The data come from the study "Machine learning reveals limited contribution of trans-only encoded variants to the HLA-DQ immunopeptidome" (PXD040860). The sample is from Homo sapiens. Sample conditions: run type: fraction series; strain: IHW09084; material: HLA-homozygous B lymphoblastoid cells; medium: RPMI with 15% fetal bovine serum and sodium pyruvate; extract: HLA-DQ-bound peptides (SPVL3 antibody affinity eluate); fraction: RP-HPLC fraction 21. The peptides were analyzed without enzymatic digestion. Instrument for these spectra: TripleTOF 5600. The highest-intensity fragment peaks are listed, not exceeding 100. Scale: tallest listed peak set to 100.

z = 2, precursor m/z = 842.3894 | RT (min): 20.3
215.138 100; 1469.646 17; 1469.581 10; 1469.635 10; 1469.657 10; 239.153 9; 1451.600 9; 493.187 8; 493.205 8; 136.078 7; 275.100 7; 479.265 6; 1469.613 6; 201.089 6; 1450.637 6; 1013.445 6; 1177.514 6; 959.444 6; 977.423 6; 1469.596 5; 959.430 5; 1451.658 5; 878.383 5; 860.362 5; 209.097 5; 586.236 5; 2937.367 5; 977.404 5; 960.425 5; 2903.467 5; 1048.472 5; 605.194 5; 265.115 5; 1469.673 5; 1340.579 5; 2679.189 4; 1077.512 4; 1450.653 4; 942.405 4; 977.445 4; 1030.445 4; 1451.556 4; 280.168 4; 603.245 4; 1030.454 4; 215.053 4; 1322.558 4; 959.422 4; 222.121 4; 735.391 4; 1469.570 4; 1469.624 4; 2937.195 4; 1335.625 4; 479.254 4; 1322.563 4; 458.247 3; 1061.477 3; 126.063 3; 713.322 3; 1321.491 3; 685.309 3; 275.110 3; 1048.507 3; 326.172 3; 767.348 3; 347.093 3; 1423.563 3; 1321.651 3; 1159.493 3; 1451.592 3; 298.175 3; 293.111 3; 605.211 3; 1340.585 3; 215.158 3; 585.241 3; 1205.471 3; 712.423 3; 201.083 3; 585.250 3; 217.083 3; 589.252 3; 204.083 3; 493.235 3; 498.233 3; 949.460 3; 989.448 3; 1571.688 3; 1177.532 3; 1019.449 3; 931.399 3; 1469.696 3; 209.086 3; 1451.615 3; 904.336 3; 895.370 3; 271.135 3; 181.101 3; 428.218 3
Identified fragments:
ion	m/z
y2+ +PV	215.138
b5+	603.245
b7+ +QF	878.383
b8+ +V	977.445
b9+ +A	1048.472
b10+ +E	1177.532
b11+ +Y	1340.585
b12+ +E	1469.635
y3-H2O+	326.172
b2-H2O+	239.153
b5-H2O+	585.241
b5-NH3+	586.236
b7-H2O+	860.362
b8-H2O+	959.444
b8-NH3+	960.425
b9-H2O+	1030.454
b10-H2O+	1159.493
b11-H2O+	1322.563
b12-H2O+	1451.615
int AEYE	493.187
immonium Y	136.078
Proposed sequence: QKQCDQFVAEYEPV (0.99)
Mods: none
Elemental formula: C74H110N18O25S
Mass error: +1.9 ppm
Bonds covered: 7 of 13
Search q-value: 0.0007
Protein match: Prosaposin (PSAP, P07602)
Position in protein: 448-461
Organism: Homo sapiens
Measured neutral mass: 1682.764 Da